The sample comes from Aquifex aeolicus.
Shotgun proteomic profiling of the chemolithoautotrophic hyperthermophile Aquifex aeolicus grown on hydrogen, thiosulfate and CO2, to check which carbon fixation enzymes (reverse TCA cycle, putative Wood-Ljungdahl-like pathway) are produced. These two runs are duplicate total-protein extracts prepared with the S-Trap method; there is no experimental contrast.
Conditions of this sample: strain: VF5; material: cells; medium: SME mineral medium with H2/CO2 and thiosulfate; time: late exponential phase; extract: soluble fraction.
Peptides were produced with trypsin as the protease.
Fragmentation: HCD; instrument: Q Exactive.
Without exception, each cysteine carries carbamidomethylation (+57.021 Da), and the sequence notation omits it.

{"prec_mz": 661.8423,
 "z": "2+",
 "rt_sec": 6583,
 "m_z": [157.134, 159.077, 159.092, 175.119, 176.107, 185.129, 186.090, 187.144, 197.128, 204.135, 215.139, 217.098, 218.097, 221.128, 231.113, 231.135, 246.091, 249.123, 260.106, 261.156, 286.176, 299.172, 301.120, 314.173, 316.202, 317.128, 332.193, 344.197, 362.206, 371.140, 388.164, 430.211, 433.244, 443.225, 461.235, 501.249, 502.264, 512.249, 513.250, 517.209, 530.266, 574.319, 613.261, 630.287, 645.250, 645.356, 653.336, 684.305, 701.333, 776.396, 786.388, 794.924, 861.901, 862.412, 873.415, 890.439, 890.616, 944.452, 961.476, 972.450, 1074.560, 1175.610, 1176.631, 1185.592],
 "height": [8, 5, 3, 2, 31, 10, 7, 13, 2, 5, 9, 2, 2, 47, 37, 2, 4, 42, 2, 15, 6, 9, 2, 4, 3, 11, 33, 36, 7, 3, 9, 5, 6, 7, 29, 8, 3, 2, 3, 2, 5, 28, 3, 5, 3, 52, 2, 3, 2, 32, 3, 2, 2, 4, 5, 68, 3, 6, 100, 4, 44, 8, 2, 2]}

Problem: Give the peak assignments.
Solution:
y2 +GK: 204.135
y3 +G: 261.156
y4 +A: 332.193
y5 +E: 461.235
y6 +I: 574.319
y7 +A: 645.356
y8 +M: 776.396
y9 +N: 890.439
y10 +A: 961.476
y11 +I: 1074.560
y12 +T: 1175.610
b2 +FT: 249.123
b3 +I: 362.206
b4 +A: 433.244
y5-H2O: 443.225
y7-H2O^2: 314.173
y9-NH3: 873.415
y10-NH3: 944.452
b2-H2O: 231.113
b3-H2O: 344.197
b5-NH3: 530.266
a2: 221.128
int(IA-CO): 157.134
int(IA): 185.129
int(TI-CO): 187.144
int(TI-H2O): 197.128
int(TI): 215.139
int(NM-CO): 218.097
int(NM): 246.091
int(TIA): 286.176
int(IAN): 299.172
int(ANM): 317.128
int(ANMA): 388.164
int(IANM): 430.211

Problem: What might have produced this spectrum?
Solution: FTIANMAIEAGGK
Chance of being right: 0.99
Other possibilities: nothing close

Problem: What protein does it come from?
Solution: 3-isopropylmalate dehydratase large subunit (leuC, O67078), residues 211 to 223.

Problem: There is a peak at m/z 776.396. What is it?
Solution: At m/z 776.396: y8, corresponding to the last 8 residues (MAIEAGGK), charge 1+.

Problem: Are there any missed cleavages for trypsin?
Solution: No.